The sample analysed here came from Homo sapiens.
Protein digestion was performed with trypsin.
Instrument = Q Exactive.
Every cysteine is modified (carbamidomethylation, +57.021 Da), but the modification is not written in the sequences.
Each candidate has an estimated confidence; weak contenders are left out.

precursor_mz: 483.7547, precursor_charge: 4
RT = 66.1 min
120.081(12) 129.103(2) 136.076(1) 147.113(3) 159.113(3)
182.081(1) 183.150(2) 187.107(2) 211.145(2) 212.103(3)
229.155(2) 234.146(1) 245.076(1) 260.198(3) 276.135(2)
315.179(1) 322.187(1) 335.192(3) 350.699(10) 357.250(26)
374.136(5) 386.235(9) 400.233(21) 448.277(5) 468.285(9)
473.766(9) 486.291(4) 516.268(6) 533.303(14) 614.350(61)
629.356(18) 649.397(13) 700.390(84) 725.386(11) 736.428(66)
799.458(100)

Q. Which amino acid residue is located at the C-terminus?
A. Lysine, i.e. K.

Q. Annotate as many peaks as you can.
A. 120.081 (F immonium) | 129.103 (y1-H2O+) | 147.113 (y1+) | 183.150 (int PL-CO) | 211.145 (int PL) | 245.076 (int DE) | 260.198 (y2+) | 276.135 (int FQ) | 315.179 (b6++) | 322.187 (b3+) | 350.699 (b7++) | 357.250 (y3+) | 400.233 (b8++) | 468.285 (y4-H2O+) | 473.766 (b9++) | 486.291 (y4+) | 516.268 (b5+) | 614.350 (y6+) | 629.356 (b6+) | 700.390 (b7+) | 725.386 (y7-H2O+) | 799.458 (b8+)

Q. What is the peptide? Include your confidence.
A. ALHHGLAVFQDEGAEPLK (high)

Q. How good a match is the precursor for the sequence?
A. Compared with the calculated m/z (483.7548), the error amounts to -0.2 ppm.

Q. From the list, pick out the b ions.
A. b3, b5, b6, b7, b8 and b9.

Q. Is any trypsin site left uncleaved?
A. No.

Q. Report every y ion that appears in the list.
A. y1, y2, y3, y4 and y6.